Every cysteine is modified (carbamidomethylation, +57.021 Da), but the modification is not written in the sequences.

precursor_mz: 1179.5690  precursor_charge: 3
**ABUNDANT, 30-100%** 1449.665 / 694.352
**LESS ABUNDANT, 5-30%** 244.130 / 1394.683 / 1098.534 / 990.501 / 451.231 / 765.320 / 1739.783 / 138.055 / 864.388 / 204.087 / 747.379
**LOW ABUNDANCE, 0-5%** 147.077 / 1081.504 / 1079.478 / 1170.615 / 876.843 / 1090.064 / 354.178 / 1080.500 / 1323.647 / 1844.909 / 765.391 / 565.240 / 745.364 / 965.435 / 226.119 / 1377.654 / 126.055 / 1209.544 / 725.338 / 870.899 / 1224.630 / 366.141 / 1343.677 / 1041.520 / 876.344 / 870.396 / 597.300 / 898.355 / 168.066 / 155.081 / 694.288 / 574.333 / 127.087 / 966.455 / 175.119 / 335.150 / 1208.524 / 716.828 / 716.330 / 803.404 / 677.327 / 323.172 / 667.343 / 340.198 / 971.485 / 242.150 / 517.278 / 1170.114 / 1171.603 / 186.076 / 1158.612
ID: [Acetyl]-RTMQELEIELQSQLSMKAGLENSLAETECR, 0.90
PTMs: acetylation on the N-terminus
Error: -3.0 ppm
Explained intensity: 34%
Peak labels:
ion	m/z
y1	175.119
int. AGL	242.150
y2	335.150
y4	565.240
y5	694.288
y13-H2O++	716.330
y13-NH3++	716.828
y13++	725.338
y6	765.320
y8	965.435
y9	1079.478
y10	1208.524
y13	1449.665

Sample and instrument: The sample is from Homo sapiens. Sample conditions: material: stimulated saliva; extract: LysC and trypsin digest; method: nano-LC C18 reversed phase, Q Exactive HF, top12 DDA HCD. The protease used was trypsin. Dissociation method: HCD.